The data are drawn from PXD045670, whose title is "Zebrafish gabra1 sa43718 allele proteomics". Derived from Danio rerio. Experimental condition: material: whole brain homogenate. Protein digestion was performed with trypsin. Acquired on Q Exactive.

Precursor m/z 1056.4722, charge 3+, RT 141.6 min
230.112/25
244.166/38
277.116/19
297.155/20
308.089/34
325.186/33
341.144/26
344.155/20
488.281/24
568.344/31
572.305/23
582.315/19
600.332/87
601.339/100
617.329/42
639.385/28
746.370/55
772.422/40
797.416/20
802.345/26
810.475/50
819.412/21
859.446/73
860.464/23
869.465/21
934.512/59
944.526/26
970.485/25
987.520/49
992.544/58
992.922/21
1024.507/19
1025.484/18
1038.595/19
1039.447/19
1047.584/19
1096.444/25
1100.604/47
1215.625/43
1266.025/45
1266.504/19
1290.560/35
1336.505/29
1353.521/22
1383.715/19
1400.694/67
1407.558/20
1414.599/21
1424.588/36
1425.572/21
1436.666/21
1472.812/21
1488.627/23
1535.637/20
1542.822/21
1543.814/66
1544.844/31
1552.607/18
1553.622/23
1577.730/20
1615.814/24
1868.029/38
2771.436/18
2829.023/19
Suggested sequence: QEFEERM[Oxidation]EEEAQSQGQDLQLEENQVK
Reliability: probable, 90%
Not ruled out: n/a
Modifications: oxidation on M7
Calculated monoisotopic mass: 3166.3997 Da
Error: -1.5 ppm
Protein: Structural maintenance of chromosomes protein (smc1al, Q6DRM9)
Protein's organism: Danio rerio
Neutral mass: 3166.395 Da
Residues whose order the peaks leave open: Q1-E10, S13-Q14, G15-Q16, N23-K26
Labelled peaks: 230.11 -> a2, 344.16 -> int. QSQ, 488.28 -> y4, 617.33 -> y5, 746.37 -> y6, 802.35 -> b6-NH3, 859.45 -> y7, 970.49 -> y8-NH3, 987.52 -> y8, 1100.60 -> y9, 1215.63 -> y10, 1336.51 -> b10-NH3, 1353.52 -> b10, 1400.69 -> y12, 1407.56 -> b11-NH3, 1424.59 -> b11, 1488.63 -> b12-CH4SO, 1552.61 -> b12, 1553.62 -> b12 iso1, 1615.81 -> y14